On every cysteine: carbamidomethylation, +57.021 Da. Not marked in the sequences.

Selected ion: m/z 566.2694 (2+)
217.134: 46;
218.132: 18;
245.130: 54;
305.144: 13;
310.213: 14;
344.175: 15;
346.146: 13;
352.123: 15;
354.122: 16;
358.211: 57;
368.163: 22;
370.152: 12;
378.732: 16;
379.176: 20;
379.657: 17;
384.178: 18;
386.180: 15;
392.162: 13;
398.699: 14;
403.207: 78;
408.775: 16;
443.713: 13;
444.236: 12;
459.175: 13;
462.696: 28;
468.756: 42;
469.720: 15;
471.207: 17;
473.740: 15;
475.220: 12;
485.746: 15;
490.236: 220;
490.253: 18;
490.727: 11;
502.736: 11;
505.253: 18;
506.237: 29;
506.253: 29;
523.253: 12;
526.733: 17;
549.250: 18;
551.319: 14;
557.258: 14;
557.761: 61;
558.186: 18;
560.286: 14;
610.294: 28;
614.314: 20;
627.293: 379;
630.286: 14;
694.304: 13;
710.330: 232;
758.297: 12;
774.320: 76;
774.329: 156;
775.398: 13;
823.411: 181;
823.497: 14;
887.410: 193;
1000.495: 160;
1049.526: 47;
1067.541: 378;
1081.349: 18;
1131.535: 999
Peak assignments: y3 403.207, y4 490.236, y5 627.293, y6 774.329, y7 887.410, y8 1000.495, b2 245.130, b3 358.211, b4 505.253, y3-NH3 386.180, y5-H2O²⁺ 305.144, y6-CH4SO 710.330, y7-CH4SO 823.411, a2 217.134, prec-H2O²⁺ 557.258, prec-NH3²⁺ 557.761, prec 1131.535
Best match: MLLM(ox)HSNNR, 0.99
Modified residues: oxidation on M4
Chemical formula: C45H78N16O14S2
Bonds covered: 6 of 8
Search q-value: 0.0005
Taxon: Caulobacter vibrioides
Neutral mass: 1130.524 Da
Order taken from the database: N7-R9

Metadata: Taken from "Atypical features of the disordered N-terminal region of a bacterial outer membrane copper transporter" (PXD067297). The origin of the sample is Caulobacter vibrioides NA1000. Experimental condition: strain: NA1000; medium: PYE. Proteins were digested with trypsin. Spectra from timsTOF Pro.